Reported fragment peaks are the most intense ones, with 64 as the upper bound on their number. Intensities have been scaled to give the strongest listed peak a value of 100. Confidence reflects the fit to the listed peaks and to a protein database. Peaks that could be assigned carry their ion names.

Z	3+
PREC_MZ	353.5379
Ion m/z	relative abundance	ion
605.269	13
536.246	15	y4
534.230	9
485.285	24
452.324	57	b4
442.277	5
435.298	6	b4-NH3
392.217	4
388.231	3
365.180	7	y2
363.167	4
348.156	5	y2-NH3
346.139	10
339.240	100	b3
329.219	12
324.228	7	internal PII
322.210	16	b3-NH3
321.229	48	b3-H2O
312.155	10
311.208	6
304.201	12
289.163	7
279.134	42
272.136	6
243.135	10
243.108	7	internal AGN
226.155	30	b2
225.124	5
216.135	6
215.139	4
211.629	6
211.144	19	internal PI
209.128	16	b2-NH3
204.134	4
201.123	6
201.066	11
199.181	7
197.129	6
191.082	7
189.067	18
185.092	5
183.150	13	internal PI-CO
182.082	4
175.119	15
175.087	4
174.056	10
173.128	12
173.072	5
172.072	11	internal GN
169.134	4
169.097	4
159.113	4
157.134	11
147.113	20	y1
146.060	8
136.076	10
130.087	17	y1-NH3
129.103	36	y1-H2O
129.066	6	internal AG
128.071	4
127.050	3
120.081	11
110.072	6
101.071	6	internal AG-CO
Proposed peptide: KPIIAGNW[Dioxidation]K
Est. probability: 90%
Formula: C49H79N13O13; Precursor error: -0.1 ppm; Cleavages seen: 6 of 8; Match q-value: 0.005; Protein's organism: Bacillus subtilis; Order not shown by the fragments: K1-P2, G6-N7

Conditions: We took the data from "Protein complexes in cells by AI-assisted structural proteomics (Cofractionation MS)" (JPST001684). Sample species: Bacillus subtilis subsp. subtilis str. 168. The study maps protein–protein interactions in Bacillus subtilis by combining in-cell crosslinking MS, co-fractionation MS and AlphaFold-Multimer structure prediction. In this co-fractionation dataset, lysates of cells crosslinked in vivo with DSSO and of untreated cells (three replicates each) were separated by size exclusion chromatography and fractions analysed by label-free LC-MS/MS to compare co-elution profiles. Recorded for this sample: strain: 168. The digest was prepared with trypsin. The instrument in this experiment was Q Exactive.